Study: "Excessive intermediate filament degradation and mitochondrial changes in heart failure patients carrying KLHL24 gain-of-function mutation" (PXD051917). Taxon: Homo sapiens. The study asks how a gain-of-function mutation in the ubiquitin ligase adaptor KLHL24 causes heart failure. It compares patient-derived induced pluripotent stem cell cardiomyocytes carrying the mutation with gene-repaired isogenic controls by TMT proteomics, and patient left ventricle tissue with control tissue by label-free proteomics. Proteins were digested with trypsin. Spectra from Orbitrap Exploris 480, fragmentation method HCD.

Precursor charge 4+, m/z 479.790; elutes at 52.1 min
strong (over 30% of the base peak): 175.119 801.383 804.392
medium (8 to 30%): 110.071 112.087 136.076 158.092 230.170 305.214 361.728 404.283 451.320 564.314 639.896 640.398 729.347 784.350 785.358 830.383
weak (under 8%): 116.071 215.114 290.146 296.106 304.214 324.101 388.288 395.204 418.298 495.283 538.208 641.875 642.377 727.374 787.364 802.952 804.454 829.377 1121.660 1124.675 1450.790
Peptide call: [TMTpro]-QK[TMTpro]VDDDRK[TMTpro] (favoured); [TMTpro]-K[TMTpro]QEEADRK[TMTpro] (outside chance)
The evidence is split between these peptides.
Measured neutral mass: 1915.131 Da
Annotation for the first candidate: {"451.320": "y1", "304.214": "y2 2+", "361.728": "y3 2+", "112.087": "imm R-NH3", "305.214": "tag ion"}